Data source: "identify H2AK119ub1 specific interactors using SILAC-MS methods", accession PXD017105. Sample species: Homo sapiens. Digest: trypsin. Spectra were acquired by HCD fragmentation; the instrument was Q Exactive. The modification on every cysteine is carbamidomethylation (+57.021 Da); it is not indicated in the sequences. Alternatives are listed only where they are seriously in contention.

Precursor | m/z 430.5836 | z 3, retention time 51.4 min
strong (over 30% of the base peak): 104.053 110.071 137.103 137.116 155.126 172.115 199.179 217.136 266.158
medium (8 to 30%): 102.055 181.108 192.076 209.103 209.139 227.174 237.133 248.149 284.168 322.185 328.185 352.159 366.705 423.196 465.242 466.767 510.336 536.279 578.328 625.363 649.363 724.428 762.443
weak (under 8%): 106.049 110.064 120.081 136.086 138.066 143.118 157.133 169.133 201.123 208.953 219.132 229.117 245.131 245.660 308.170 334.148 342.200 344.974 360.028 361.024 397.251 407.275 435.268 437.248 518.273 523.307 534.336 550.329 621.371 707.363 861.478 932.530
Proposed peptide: MLLAHVDLIEK(+8)
Confidence: 99%
Elemental formula: C52[13C]6H100N12[15N]2O16S
Theoretical neutral mass: 1288.7304 Da
Precursor mass error: -1.1 ppm
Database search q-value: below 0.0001
From protein: DNA-directed RNA polymerases I, II, and III subunit RPABC5 (POLR2L, P62875)
Observed mass: 1288.729 Da
Order taken from the database: M1-L2, A4-H5
Identified fragments: y1+ = 155.13 | y2+ = 284.17 | y3+ = 397.25 | y4+ = 510.34 | y5+ = 625.36 | y6+ = 724.43 | y8+ = 932.53 | y8++ = 466.77 | y9++ = 523.31 | b2+ = 245.13 | y1-H2O+ = 137.12 | y2-H2O+ = 266.16 | a2+ = 217.14 | int AH-CO = 181.11 | int LL-CO = 199.18 | int DL-CO = 201.12 | int AH = 209.10 | int HV-CO = 209.14 | int LL = 227.17 | int DL = 229.12 | int HV = 237.13 | int AHV = 308.17 | int LAH = 322.19 | int VDL = 328.19 | int DLI = 342.20 | int HVD = 352.16 | int AHVD = 423.20 | int LLAH = 435.27 | int HVDL = 465.24 | Imm-E = 102.06 | Imm-M = 104.05 | Imm-H = 110.07